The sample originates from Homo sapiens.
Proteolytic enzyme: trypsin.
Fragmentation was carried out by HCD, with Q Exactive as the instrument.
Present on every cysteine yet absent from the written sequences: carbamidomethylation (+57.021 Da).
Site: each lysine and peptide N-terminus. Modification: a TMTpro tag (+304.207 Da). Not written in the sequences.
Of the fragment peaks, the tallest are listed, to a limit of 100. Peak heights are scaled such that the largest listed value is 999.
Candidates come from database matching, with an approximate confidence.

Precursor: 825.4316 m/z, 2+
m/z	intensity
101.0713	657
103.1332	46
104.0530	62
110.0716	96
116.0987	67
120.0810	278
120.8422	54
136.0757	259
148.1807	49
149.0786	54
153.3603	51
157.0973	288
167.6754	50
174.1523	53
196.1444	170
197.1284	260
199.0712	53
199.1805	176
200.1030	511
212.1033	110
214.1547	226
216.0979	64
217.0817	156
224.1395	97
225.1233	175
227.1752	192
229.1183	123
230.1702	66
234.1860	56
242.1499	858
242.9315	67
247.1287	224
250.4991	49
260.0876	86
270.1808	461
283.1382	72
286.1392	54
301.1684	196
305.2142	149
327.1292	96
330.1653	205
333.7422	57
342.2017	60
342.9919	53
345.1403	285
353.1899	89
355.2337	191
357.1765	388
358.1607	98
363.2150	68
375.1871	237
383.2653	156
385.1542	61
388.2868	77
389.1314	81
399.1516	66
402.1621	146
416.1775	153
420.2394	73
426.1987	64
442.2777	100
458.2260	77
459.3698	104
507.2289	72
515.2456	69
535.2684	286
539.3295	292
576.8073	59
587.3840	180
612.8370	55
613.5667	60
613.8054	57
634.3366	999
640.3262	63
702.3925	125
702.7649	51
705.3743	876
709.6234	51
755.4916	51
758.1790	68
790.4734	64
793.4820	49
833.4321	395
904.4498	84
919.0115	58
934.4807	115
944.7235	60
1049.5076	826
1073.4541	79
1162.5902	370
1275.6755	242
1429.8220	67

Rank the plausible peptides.
DDVAQTDLLQID
Confidence: secure
Could also be: nothing close

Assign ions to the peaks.
b3 = 634.3366, b4 = 705.3743, b7 = 1049.5076, imm Q = 101.0713, b5 = 833.4321, y3-H2O = 357.1765, b8 = 1162.5902, b2 = 535.2684, internal-QTD = 345.1403, b9 = 1275.6755, y3 = 375.1871, y2 = 247.1287, internal-TDL = 330.1653, internal-LLQ = 355.2337, internal-AQTD = 416.1775, tag ion = 305.2142, y2-H2O = 229.1183, b6 = 934.4807, y3-NH3 = 358.1607, internal-QTD-H2O = 327.1292, internal-QTDL = 458.2260, b1 = 420.2394, internal-DLL = 342.2017, internal-DVA = 286.1392

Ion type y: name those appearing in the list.
y2 and y3.

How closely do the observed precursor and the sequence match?
From the calculated m/z, 825.4313, an error of +0.4 ppm follows.

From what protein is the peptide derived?
Amino acid transporter heavy chain SLC3A2 (SLC3A2, P08195), residues 270 to 281.